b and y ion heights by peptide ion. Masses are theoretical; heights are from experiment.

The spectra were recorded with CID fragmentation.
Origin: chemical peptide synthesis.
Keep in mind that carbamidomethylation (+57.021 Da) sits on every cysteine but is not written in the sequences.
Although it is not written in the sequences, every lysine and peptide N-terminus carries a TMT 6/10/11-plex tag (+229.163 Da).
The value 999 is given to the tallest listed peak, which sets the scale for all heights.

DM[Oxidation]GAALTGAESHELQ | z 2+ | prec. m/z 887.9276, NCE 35
345.197 30 b1+
526.262 40 y4+
613.294 50 y5+
613.804 10 y12++
620.291 20 b4+
691.328 30 b5+
693.830 90 b12++
742.337 30 y6+
758.351 999 b13++
804.412 80 b6+
813.374 20 y7+
814.893 769 b14++
870.395 90 y8+
905.460 40 b7+
962.481 20 b8+
971.443 50 y9+
1033.519 60 b9+
1084.527 20 y10+
1155.564 20 y11+
1162.561 140 b10+
1249.593 90 b11+
1386.652 20 b12+
1430.658 20 y14+

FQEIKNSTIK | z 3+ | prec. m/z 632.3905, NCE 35
188.642 30 y1++
376.276 500 y1+
377.239 340 b1+
489.360 280 y2+
505.297 290 b2+
552.845 490 b5++
574.874 330 y6++
590.407 300 y3+
609.866 480 b6++
634.340 100 b3+
653.382 270 b7++
677.440 290 y4+
695.937 330 y8++
703.906 460 b8++
747.424 220 b4+
759.966 999 y9++
791.482 430 y5+
1104.682 80 b5+
1148.740 40 y6+
1218.725 20 b6+

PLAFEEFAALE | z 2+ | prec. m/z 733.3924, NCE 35
261.145 250 y2+
332.182 83 y3+
550.287 83 y5+
658.413 83 b4+
916.498 250 b6+
1063.566 167 b7+
1134.603 333 b8+
1205.640 999 b9+

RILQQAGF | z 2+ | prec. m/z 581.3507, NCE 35
166.086 30 y1+
223.108 80 y2+
294.145 30 y3+
370.753 150 b4++
386.271 100 b1+
422.203 30 y4+
434.782 789 b5++
470.301 629 b6++
499.355 999 b2+
550.262 40 y5+
612.439 130 b3+
663.346 10 y6+
740.498 190 b4+
868.557 160 b5+
939.594 90 b6+
996.615 70 b7+